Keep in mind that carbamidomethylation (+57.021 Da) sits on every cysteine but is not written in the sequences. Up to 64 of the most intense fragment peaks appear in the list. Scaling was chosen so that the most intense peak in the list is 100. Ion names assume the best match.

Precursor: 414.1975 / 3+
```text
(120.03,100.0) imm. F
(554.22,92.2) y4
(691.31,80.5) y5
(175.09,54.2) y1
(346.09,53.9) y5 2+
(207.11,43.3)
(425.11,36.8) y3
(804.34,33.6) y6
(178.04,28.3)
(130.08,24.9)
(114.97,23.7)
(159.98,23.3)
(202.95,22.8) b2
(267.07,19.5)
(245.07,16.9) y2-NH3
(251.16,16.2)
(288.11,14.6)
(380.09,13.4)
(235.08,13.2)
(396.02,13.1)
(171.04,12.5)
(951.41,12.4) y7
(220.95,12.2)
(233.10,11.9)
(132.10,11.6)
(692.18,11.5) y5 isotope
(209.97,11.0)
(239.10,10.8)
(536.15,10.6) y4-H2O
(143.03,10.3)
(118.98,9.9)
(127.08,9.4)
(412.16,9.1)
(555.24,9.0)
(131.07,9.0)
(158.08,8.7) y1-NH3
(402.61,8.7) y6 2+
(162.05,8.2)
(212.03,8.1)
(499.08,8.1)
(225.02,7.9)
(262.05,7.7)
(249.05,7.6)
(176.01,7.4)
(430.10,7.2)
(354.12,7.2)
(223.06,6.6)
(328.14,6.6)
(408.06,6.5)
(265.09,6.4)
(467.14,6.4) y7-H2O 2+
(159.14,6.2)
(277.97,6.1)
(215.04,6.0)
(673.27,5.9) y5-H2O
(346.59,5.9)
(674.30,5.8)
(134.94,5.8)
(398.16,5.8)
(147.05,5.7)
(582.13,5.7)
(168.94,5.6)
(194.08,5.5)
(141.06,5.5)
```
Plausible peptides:
1. MASFLHEYSR [0.99]
Mods: none
Molecular formula: C55H81N15O16S
Calculated monoisotopic mass: 1239.5706 Da
Precursor error: +0.0 ppm
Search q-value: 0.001
Specificity: one end was not made by the enzyme

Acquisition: The proteins were cleaved with trypsin. How were the ions fragmented? By HCD. MS2 resolution: low (0.5 m/z tolerance).